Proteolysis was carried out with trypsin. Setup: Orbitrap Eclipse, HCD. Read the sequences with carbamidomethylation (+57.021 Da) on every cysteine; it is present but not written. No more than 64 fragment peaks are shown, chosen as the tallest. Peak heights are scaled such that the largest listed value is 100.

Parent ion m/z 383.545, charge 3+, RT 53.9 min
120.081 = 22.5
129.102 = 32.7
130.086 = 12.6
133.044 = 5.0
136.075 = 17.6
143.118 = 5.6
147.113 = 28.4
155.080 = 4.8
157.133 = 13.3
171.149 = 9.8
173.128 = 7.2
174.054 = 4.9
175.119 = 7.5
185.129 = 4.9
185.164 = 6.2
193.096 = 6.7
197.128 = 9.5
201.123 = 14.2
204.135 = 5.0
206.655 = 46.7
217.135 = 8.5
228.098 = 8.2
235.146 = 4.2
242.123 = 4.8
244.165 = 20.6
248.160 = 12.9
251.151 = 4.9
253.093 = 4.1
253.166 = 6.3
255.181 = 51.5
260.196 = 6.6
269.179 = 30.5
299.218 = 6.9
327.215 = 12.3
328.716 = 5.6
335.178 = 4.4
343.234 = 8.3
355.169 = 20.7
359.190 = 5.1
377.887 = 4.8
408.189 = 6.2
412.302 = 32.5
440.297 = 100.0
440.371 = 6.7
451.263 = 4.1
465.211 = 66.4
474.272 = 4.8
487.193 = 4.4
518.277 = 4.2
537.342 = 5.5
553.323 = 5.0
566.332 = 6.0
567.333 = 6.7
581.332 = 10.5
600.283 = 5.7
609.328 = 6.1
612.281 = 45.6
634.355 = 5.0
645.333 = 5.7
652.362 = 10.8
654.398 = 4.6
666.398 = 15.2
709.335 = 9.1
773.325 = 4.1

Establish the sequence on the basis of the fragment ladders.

The neutral mass of the precursor (m/z 383.545, 3+) is 1147.613 Da.

The y-ion series, read from the C-terminus, with a start of 19.018 (water plus a proton):
y1 147.113: +128.095 = K
y2 248.160: +101.047 = T
y3 408.189: +160.029 = C(+57.02)
y4 465.211: +57.022 = G
y5 612.281: +147.070 = F
y6 709.335: +97.054 = P
Between the last y ion and the whole peptide (MH+): 439.29 = an unassigned stretch

The b ions, taken from the N-terminus, build up from a proton (1.007):
b ion 327.215: +326.208 = an unassigned stretch
b ion 440.297: +113.082 = L/I
b ion 537.342: +97.045 = P

What the steps support is (326.208 Da)LPFGCTK; they leave the rest open. Read L as L or I.

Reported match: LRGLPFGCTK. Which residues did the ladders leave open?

326.208 = LRG (calculated 326.207)
Peptide mass: 1147.617 Da (calculated).

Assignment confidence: 99%
Fragment assignments:
| m/z | ion |
|---|---|
| 147.11 | y1 |
| 248.16 | y2 |
| 408.19 | y3 |
| 465.21 | y4 |
| 612.28 | y5 |
| 709.34 | y6 |
| 355.17 | y6++ |
| 518.28 | y9++ |
| 327.22 | b3 |
| 440.30 | b4 |
| 537.34 | b5 |
| 269.18 | b5++ |
| 129.10 | y1-H2O |
| 130.09 | y1-NH3 |
| 253.17 | b2-NH3 |
| 666.40 | b6-H2O |
| 299.22 | a3 |
| 412.30 | a4 |
| 120.08 | Imm-F |
| 133.04 | Imm-C(cam) |